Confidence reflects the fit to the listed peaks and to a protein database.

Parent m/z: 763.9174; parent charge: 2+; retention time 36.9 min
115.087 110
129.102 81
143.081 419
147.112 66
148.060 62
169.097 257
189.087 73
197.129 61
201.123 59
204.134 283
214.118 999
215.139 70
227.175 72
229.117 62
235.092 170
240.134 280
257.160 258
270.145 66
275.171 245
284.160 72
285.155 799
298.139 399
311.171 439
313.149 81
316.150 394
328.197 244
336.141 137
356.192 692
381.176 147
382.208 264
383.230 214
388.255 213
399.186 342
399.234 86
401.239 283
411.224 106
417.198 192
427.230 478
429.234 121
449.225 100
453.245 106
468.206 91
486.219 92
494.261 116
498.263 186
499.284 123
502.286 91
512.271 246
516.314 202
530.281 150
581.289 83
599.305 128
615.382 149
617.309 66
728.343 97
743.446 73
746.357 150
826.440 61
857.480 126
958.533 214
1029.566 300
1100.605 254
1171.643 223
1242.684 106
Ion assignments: y1 at 147.11; y2 at 204.13; y3 at 275.17; y4 at 388.26; y5 at 516.31; y6 at 615.38; y7 at 743.45; y8 at 857.48; y9 at 958.53; y10 at 1029.57; y11 at 1100.61; y12 at 1171.64; y13 at 1242.68; b2 at 143.08; b3 at 214.12; b4 at 285.16; b5 at 356.19; b6 at 427.23; b7 at 498.26; y1-18 at 129.10; y3-18 at 257.16; y5-17 at 499.28; a2 at 115.09; a5 at 328.20; a6 at 399.23
Peptide call: AAAAAAAATNQVQLAGK (0.99)
Modifications: none
Theoretical neutral mass: 1525.8213 Da
Precursor error: -0.7 ppm
Matched intensity: 54%
Bonds covered: 15 of 16
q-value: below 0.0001
From protein: GH15549p (CG1809, Q9I7R7)
Location: 152-168

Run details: Source species: Drosophila melanogaster. Proteolytic enzyme: trypsin. Recorded with HCD fragmentation (instrument: Q Exactive).